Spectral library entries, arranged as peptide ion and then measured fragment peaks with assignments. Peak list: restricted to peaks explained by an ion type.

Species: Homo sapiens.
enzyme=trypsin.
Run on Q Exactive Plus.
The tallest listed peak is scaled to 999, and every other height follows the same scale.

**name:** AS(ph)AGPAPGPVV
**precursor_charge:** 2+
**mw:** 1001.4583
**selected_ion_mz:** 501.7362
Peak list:
• 217.154 40 = y2
• 252.134 104 = int. PGP
• 254.149 52 = int. GPV
• 314.206 141 = y3
• 351.202 238 = int. PGPV
• 366.175 136 = b5-H3PO4
• 371.226 52 = y4
• 437.213 801 = b6-H3PO4
• 468.281 356 = y5
• 591.287 999 = b8-H3PO4
• 787.404 118 = b10-H3PO4
Match confidence: confident

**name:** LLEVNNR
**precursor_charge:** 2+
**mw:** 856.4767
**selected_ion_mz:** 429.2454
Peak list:
• 158.092 25 = y1-NH3
• 175.119 124 = y1
• 199.180 420 = a2
• 215.139 69 = int. LE-CO
• 227.175 113 = b2
• 243.134 43 = int. LE
• 272.136 51 = y2-NH3
• 289.161 22 = y2
• 386.178 51 = y3-NH3
• 403.204 101 = y3
• 502.272 346 = y4
• 613.302 125 = y5-H2O
• 631.314 999 = y5
• 744.398 254 = y6
Match confidence: confident

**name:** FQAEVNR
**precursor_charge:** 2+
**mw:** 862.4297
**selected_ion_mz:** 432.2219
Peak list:
• 120.081 999 = F immonium
• 175.119 182 = y1
• 201.086 36 = int. AE
• 259.107 87 = b2-NH3
• 272.135 68 = y2-NH3
• 276.134 136 = b2
• 289.161 66 = y2
• 349.682 130 = y6-H2O^2
• 388.230 164 = y3
• 517.274 114 = y4
• 588.309 974 = y5
• 699.341 264 = y6-NH3
• 716.375 103 = y6
Match confidence: confident